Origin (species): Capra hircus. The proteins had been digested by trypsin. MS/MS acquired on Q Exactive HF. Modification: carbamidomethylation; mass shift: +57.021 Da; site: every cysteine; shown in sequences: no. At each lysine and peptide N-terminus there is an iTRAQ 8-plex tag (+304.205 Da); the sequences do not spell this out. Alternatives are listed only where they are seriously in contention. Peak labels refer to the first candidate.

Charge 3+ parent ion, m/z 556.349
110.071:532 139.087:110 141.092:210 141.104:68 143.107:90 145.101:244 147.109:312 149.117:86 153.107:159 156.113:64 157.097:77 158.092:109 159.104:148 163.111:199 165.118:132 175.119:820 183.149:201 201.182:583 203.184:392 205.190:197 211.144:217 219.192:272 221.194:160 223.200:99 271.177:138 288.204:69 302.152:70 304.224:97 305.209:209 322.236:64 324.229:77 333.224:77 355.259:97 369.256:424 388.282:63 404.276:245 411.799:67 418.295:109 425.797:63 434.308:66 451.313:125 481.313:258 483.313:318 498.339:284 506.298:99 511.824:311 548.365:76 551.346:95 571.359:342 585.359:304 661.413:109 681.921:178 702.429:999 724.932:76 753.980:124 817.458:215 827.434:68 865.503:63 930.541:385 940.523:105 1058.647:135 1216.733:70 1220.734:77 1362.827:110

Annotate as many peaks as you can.
* 158.09 = y1-NH3+
* 175.12 = y1+
* 183.15 = PL-CO internal
* 211.14 = PL internal
* 271.18 = y2-NH3+
* 288.20 = y2+
* 302.15 = GFP internal
* 324.23 = PLL internal
* 369.26 = b1++
* 425.80 = b2++
* 481.31 = y4-NH3+
* 483.31 = b3++
* 498.34 = y4+
* 511.82 = b4++
* 585.36 = b5++
* 681.92 = b7-NH3++
* 702.43 = y6+
* 817.46 = y7+
* 930.54 = y8+
* 1362.83 = b7-NH3+

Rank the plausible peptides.
#1 KLDGFPLLR - confident, 99%

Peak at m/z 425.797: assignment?
The identity of the m/z 425.797 peak is b2++: the first 2 residues (KL), charge 2+.